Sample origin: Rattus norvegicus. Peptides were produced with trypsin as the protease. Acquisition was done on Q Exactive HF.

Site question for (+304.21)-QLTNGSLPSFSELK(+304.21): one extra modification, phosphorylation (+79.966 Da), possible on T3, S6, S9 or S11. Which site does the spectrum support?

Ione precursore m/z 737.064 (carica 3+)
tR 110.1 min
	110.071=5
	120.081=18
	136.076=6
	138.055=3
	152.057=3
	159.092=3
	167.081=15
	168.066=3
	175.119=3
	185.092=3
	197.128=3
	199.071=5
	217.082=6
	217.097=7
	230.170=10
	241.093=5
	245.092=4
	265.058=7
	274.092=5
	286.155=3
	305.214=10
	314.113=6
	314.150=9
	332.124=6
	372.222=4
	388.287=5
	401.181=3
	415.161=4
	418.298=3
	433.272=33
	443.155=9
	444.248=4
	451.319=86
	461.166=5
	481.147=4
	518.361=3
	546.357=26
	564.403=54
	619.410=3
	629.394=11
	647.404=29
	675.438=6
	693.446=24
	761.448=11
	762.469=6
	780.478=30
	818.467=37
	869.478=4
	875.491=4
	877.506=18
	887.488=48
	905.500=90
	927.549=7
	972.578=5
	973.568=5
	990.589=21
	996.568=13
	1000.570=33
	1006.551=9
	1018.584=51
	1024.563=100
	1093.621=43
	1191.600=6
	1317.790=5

For y4 at 780.478 and y5 at 927.549, S9 gives a match and placement on S11 gives none. With the modification on S9 there is a fit to b6 at 905.500, b7 at 1018.584 and y7 at 1191.600; with it on S6 there is not. The site that agrees with b5 at 818.467, b6 at 905.500 and b7 at 1018.584 is S9 and not T3. So it is S9: (+304.21)-QLTNGSLPS(+79.97)FSELK(+304.21).

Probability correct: 0.99
Marked peaks:
  120.081 Imm-F
  199.071 internal SE-18
  217.082 internal SE
  265.058 internal PS(+79.97)
  305.214 cleaved tag
  433.272 b1
  451.319 y1
  518.361 a2
  546.357 b2
  564.403 y2
  619.410 a3
  629.394 b3-18
  647.404 b3
  675.438 y3-18
  693.446 y3
  761.448 b4
  762.469 y4-18
  780.478 y4
  818.467 b5
  877.506 a6
  887.488 b6-18
  905.500 b6
  927.549 y5
  990.589 a7
  996.568 y6-98
  1000.570 b7-18
  1018.584 b7
  1093.621 y7-98
  1191.600 y7